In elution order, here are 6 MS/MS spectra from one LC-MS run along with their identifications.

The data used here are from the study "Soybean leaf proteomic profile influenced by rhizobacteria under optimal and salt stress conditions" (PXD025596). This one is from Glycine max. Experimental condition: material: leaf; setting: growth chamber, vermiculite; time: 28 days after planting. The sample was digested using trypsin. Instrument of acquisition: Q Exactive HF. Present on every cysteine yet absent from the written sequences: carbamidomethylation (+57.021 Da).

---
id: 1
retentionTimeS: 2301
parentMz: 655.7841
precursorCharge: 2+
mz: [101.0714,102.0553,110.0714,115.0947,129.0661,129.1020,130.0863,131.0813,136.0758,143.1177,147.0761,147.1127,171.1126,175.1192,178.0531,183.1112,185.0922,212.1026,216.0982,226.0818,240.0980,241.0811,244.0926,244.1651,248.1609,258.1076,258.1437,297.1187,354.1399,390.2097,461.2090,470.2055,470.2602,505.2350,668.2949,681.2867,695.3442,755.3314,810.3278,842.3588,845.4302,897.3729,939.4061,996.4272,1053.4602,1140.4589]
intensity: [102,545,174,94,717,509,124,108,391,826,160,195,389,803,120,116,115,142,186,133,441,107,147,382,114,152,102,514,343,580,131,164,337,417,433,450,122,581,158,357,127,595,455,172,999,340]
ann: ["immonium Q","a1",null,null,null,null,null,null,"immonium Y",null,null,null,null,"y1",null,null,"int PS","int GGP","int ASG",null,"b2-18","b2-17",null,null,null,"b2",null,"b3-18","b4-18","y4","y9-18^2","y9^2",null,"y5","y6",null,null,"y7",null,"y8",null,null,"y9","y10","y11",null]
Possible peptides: {"EQGGPSSYDASGR": "99%"}
Matched intensity: 55% | Measured neutral mass: 1309.554 Da

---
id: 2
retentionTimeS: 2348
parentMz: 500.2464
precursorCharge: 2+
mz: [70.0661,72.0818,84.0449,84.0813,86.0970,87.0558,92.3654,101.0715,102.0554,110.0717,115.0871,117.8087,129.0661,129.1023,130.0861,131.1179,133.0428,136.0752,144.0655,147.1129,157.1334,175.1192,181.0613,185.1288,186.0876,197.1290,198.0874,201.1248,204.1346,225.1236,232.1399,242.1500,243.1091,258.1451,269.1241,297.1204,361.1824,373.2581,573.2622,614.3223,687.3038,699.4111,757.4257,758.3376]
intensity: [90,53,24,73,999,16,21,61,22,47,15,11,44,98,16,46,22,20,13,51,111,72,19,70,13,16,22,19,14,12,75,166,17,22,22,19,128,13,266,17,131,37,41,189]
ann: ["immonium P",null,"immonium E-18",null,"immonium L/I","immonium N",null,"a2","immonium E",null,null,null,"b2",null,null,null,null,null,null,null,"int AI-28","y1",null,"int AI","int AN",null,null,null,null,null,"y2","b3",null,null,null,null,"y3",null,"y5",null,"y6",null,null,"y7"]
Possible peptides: {"GAIANPDEGR": "99%"}
Matched intensity: 76% | Measured neutral mass: 998.478 Da

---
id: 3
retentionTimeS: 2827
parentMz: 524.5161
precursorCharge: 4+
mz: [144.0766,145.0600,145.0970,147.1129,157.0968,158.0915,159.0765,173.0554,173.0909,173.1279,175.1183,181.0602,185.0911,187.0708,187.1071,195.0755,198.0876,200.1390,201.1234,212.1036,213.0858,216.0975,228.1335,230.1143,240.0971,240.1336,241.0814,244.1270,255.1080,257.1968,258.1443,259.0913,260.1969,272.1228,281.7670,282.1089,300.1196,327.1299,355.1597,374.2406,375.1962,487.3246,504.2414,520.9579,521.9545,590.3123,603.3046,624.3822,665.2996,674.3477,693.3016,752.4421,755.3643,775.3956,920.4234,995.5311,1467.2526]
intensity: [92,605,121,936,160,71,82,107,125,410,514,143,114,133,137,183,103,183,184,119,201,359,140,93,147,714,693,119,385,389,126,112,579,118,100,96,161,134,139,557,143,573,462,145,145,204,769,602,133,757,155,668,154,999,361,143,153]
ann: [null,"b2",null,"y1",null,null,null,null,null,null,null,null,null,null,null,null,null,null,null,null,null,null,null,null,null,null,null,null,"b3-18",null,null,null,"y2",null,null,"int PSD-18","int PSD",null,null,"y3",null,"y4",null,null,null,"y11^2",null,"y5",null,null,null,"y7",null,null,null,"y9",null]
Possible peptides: {"GSQEEEKKPSDQGAHINLK": "99%"}
Matched intensity: 33% | Measured neutral mass: 2094.035 Da

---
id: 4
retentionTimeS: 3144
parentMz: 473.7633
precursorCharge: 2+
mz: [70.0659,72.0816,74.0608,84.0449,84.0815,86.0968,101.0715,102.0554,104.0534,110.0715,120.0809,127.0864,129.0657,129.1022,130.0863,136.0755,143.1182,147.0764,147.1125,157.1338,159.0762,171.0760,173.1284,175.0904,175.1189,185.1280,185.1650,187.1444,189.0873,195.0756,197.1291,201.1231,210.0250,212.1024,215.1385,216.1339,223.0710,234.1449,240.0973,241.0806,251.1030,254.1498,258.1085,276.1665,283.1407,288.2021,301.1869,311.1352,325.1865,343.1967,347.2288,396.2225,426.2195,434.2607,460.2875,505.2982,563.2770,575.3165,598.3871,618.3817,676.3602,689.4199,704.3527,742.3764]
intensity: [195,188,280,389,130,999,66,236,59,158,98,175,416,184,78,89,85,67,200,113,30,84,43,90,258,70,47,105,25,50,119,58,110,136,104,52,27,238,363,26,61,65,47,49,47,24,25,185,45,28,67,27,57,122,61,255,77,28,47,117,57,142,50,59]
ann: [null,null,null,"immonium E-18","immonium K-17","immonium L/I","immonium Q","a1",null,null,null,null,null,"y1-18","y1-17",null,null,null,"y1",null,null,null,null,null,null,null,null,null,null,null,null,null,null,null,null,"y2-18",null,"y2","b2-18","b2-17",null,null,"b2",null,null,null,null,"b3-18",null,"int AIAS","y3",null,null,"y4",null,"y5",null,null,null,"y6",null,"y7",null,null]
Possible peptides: {"EQAIASLSK": "99%"}
Matched intensity: 49% | Measured neutral mass: 945.512 Da

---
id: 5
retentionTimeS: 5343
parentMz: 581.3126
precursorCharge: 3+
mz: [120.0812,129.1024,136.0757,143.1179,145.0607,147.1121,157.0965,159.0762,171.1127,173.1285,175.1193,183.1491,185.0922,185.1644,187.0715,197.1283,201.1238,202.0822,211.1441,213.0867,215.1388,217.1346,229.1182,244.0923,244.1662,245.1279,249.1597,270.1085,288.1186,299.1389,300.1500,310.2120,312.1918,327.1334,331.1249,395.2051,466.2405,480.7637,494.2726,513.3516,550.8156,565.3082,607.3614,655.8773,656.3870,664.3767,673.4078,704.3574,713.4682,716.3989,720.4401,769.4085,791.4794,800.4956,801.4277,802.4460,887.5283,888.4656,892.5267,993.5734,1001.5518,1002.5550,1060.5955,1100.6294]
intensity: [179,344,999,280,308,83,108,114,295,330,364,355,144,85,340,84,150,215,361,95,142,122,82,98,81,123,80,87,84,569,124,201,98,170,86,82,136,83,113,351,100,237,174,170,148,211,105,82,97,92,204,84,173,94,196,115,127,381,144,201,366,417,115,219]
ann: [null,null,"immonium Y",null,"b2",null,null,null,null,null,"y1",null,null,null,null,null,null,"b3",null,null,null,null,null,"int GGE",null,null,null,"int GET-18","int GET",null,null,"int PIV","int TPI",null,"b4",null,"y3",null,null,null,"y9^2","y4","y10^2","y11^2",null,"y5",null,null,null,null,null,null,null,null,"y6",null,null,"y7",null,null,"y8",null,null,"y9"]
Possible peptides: {"SGGETPIVLSHVVYQR": "99%"}
Matched intensity: 38% | Measured neutral mass: 1740.916 Da
Probable co-eluting peptide: YYIGEIDSSTVPLKR (3+), giving 327.1334 b2 | 513.3516 y4 | 713.4682 y6 | 800.4956 y7 | 887.5283 y8 | 1002.5550 y9

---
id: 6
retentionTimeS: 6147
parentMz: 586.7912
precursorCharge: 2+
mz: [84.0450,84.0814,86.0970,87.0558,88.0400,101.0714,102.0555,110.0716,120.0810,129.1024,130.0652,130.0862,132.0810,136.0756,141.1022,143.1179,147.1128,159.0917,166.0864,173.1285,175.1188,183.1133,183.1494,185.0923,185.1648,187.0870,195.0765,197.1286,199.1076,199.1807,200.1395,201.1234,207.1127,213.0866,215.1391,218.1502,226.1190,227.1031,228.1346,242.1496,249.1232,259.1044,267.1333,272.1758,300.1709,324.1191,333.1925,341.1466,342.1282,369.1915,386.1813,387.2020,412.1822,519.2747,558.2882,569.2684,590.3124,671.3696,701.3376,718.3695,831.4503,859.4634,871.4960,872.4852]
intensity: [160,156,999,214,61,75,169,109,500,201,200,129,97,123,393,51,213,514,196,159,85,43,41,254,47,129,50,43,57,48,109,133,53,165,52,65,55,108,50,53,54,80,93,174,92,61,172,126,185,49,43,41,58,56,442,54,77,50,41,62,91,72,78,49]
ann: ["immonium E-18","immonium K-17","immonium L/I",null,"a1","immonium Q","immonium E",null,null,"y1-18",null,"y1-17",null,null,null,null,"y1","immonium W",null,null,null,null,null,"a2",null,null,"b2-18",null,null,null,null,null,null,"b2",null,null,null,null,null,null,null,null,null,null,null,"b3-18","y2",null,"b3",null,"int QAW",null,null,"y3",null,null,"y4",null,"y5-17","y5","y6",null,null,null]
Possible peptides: {"DPELQAWWK": "99%"}
Matched intensity: 45% | Measured neutral mass: 1171.568 Da